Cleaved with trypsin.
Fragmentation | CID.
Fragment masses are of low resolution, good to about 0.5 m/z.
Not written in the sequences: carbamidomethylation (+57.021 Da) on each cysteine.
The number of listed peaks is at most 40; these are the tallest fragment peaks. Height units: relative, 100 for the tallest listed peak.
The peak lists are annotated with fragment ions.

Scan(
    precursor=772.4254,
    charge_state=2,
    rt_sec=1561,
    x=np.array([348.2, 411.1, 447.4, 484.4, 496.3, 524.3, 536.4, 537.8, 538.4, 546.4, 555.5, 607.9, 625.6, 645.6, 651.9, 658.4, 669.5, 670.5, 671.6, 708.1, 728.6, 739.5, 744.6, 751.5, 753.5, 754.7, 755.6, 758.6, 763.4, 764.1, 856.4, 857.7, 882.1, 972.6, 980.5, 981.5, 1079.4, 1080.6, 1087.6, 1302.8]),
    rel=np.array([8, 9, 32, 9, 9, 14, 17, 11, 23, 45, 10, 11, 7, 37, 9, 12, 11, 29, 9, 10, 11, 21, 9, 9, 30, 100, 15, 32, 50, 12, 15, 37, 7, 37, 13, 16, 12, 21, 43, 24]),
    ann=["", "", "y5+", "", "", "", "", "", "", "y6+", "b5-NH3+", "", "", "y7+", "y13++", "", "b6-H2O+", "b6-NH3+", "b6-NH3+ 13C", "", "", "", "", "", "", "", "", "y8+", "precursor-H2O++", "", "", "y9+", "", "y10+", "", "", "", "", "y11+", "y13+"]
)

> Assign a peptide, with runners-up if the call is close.
QISKDDVLVVSGGAR - 99%

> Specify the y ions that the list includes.
y5, y6, y7, y8, y9, y10, y11 and y13.

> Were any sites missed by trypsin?
Missed cleavages: 1; C-terminal to K4.

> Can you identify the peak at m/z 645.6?
m/z 645.6 corresponds to y7+, i.e. the last 7 residues (VVSGGAR), charge 1+.